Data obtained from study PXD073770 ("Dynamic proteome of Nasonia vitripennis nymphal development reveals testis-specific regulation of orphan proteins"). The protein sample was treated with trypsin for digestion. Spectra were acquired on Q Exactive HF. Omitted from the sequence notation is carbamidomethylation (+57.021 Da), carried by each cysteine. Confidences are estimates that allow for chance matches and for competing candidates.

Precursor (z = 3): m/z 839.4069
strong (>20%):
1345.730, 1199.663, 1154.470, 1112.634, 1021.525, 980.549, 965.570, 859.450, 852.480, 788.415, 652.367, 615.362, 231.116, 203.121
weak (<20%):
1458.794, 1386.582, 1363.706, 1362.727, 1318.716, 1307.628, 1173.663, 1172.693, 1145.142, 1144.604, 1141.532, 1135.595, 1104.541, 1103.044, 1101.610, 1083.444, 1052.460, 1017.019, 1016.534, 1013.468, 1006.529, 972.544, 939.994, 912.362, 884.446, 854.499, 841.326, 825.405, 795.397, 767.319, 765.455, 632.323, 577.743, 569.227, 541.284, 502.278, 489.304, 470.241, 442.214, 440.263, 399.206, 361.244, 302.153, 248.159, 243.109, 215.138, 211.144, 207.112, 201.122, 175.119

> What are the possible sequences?
GCGICHGVAGNAYSFLSLYQLTK, probability 0.99

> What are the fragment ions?
y2 248.159, y3 361.244, y4 489.304, y5 652.367, y6 765.455, y7 852.480, y8 965.570, y9 1112.634, y10 1199.663, y11 1362.727, b11 1083.444, b12 1154.470, b12²⁺ 577.743, b12-NH3²⁺ 569.227, b15-H2O²⁺ 767.319, int AGN 243.109
Likely interfering peptide: MVAASVPPGHILPLYIAPLTNESK (3+, m/z 840.13): b2 231.116, b3 302.153, y7 788.415, y8 859.450, y10 1135.595, y12 1345.730